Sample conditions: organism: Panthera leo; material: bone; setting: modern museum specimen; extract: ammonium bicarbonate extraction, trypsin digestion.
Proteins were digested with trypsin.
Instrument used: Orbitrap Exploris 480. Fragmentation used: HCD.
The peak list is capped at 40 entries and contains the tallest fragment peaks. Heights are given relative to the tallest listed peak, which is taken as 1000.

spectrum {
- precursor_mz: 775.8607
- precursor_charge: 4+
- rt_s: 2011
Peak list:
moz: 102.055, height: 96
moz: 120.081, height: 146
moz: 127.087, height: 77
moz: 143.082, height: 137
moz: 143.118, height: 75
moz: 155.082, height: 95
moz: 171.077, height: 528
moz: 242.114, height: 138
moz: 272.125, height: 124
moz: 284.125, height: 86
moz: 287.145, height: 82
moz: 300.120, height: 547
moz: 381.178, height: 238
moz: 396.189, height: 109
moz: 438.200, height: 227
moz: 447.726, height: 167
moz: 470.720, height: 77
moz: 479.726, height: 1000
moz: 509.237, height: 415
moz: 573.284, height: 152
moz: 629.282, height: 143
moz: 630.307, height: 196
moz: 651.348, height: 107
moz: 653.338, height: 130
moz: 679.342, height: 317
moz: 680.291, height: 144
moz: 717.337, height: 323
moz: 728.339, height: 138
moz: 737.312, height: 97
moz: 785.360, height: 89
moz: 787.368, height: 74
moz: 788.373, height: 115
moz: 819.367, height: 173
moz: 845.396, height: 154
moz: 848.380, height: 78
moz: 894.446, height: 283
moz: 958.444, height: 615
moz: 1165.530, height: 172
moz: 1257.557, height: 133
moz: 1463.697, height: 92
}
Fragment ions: 102.055 is imm E; 120.081 is imm F; 127.087 is internal GP-CO; 143.082 is internal P(ox)G-CO; 143.118 is a2; 155.082 is internal GP; 171.077 is internal P(ox)G; 242.114 is internal P(ox)GA; 284.125 is internal PGE; 287.145 is y5²⁺; 300.120 is internal GEP(ox); 381.178 is internal P(ox)GPP(ox); 396.189 is internal P(ox)GPQ; 438.200 is internal P(ox)GPP(ox)G; 447.726 is y10-CH4SO²⁺; 470.720 is y10-H2O²⁺; 479.726 is y10²⁺; 509.237 is internal P(ox)GPP(ox)GA; 573.284 is y5; 629.282 is y13²⁺; 630.307 is y6; 651.348 is a8; 653.338 is y7-CH4SO; 679.342 is b8; 717.337 is y7; 787.368 is y17-CH4SO²⁺; 788.373 is y8; 819.367 is y17²⁺; 845.396 is y9; 894.446 is y10-CH4SO; 958.444 is y10; 1257.557 is y13; 1463.697 is b16
Likeliest peptide: GLP(ox)GPP(ox)GAP(ox)GPQGFQGPPGEP(ox)GEP(ox)GASGPM(ox)GPR
Estimated confidence: 20%
Runners-up: GLP(ox)GPP(ox)GAP(ox)GPQGFQGPPGEP(ox)GEP(ox)GASGP(ox)MGPR (confidence 10%); GLP(ox)GPP(ox)GAP(ox)GPQGFQGPPGEP(ox)GEP(ox)GASGPMGP(ox)R (confidence 10%); something else (confidence 60%)
The site of the modification is ambiguous.
Observed mass: 3099.414 Da